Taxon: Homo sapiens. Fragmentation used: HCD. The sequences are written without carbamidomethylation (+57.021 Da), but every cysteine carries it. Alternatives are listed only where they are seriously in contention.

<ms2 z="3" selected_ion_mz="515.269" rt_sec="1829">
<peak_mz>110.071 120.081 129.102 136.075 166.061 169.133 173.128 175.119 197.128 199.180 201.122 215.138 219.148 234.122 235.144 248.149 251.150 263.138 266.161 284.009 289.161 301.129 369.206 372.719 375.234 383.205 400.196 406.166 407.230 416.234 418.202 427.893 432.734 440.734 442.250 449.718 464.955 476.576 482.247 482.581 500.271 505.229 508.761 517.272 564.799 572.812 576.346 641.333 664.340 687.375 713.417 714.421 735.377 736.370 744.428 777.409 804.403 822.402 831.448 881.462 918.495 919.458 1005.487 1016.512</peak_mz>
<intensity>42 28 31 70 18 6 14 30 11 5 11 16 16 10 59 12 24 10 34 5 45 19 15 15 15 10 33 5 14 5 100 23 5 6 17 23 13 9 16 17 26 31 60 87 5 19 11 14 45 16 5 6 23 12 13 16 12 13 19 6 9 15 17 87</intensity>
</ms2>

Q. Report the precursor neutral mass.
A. 1542.785 Da, found by subtracting 1.00728 from the m/z and multiplying the difference by 3.

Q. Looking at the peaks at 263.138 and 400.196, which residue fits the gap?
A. A difference of 137.058 is observed; it matches histidine (H), residue mass 137.059.

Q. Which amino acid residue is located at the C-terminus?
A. Arginine (R).

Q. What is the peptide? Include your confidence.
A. VYHKPPSAFVEGGR, probability 0.99

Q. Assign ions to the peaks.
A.
* 175.119 = y1+
* 289.161 = y3+
* 418.202 = y4+
* 517.272 = y5+
* 664.340 = y6+
* 735.377 = y7+
* 822.402 = y8+
* 919.458 = y9+
* 1016.512 = y10+
* 508.761 = y10++
* 572.812 = y11++
* 641.333 = y12++
* 427.893 = y12+++
* 482.247 = y13+++
* 263.138 = b2+
* 400.196 = b3+
* 440.734 = b8++
* 804.403 = y8-H2O+
* 235.144 = a2+
* 266.161 = int HK
* 301.129 = int YH
* 110.071 = Imm-H
* 120.081 = Imm-F
* 136.075 = Imm-Y
* 482.581 = y13+++ M+1